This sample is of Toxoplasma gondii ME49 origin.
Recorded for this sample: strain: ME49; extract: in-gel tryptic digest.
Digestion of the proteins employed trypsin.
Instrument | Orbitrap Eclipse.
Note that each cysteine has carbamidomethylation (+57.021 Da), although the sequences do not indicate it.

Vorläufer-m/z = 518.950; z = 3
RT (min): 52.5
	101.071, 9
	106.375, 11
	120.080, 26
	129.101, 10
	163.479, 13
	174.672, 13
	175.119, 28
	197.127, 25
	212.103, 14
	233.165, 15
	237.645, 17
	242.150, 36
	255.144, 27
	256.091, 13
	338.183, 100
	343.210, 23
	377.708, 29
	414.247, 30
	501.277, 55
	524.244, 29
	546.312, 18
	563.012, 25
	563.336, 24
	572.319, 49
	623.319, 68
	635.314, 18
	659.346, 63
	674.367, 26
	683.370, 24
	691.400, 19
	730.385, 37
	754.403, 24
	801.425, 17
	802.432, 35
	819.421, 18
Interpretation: LQLAGAEAAASASAAPR (prob. 0.90)
Modified residues: none | Chemical formula: C65H111N21O23 | Bonds covered: 10 of 16 | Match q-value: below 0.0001 | Protein's organism: Toxoplasma gondii | Observed mass: 1553.828 Da
Interpreted peaks:
* 175.119 = y1
* 343.210 = y3
* 414.247 = y4
* 501.277 = y5
* 572.319 = y6
* 659.346 = y7
* 730.385 = y8
* 801.425 = y9
* 242.150 = b2
* 683.370 = b7
* 754.403 = b8
* 255.144 = y2-NH3
* 101.071 = immonium Q